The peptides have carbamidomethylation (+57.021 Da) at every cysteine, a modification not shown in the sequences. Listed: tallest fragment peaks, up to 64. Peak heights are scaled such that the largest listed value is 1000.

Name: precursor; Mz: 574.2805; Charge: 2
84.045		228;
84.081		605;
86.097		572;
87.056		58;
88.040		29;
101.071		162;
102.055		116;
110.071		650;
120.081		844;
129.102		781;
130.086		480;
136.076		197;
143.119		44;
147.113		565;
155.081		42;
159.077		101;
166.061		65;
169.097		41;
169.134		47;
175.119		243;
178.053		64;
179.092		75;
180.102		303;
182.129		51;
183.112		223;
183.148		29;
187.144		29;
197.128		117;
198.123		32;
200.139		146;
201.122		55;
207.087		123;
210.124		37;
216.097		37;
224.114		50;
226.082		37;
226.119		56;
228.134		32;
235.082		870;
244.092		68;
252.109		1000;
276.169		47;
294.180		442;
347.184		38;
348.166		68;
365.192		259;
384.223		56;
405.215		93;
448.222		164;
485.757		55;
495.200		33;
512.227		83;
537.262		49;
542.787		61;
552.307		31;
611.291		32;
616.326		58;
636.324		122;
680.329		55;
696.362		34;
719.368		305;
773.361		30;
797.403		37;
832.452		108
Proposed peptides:
  NHLM(+15.99)VNEFK | confident, 99%
Modified residues: oxidation on M4; Formula: C50H78N14O15S; Monoisotopic mass: 1146.5492 Da; Bond coverage: 6 of 8; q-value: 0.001; From protein: Dissimilatory adenylylsulfate reductase alpha subunit (CDV28_102125, A0A521G4Q1); Measured neutral mass: 1146.546 Da; Residues whose order the peaks leave open: N1-H2, N6-E7
Peak labels: y1 = 147.113; y2 = 294.180; y4 = 537.262; y5 = 636.324; b2 = 252.109; b3 = 365.192; b4 = 512.227; b5 = 611.291; y1-H2O = 129.102; y1-NH3 = 130.086; y2-H2O = 276.169; y3-H2O = 405.215; y6-CH4SO = 719.368; y7-CH4SO = 832.452; b2-NH3 = 235.082; b3-H2O = 347.184; b3-NH3 = 348.166; b4-NH3 = 495.200; a1 = 87.056; a2 = 224.114; internal NE-CO = 216.097; internal NE-H2O = 226.082; internal NE = 244.092; immonium E-H2O = 84.045; immonium K-NH3 = 84.081; immonium L/I = 86.097; immonium E = 102.055; immonium H = 110.071; immonium F = 120.081

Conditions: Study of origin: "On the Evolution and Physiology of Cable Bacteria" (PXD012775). The sample was sourced from Candidatus Electronema. Sediment bead-beaten in Tris buffer; supernatant aliquots lyophilized, treated with 0–100% formic acid, SDS-PAGE with 8 M urea loading buffer, in-gel digestion; label-free nanoLC-MS/MS (Ultimate3000, Q Exactive, HCD); searched against Ca. Electronema GS draft genome. Experimental condition: material: freshwater sediment enrichment lysate. The protease used was trypsin. Data acquired on Q Exactive. Peaks come from MaxQuant's processed lists, in which most multiply charged fragments are given as 1+.